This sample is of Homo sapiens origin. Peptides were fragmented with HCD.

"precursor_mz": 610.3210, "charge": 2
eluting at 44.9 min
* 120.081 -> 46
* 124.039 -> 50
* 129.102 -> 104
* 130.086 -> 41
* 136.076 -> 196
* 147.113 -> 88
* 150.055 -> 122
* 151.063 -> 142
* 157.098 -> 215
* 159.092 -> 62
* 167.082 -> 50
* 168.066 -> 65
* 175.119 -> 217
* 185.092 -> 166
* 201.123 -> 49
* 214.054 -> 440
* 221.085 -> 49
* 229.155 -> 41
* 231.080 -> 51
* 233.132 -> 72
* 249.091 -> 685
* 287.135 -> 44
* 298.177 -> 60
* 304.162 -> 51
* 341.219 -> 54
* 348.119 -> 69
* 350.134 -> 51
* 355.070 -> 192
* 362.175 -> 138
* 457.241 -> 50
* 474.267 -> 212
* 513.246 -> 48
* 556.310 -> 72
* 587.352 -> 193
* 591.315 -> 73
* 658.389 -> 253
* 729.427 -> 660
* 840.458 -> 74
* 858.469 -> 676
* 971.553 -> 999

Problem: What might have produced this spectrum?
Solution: TM[Oxidation]LEAALGLER
Match confidence: 99%

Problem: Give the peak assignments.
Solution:
971.553 y_9
249.091 b_2
858.469 y_8
729.427 y_7
658.389 y_6
175.119 y_1
474.267 y_4
587.352 y_5
185.092 b_2-CH4SO
362.175 b_3
840.458 y_8-H2O
298.177 b_3-CH4SO
231.080 b_2-H2O
304.162 y_2
457.241 y_4-NH3
287.135 y_2-NH3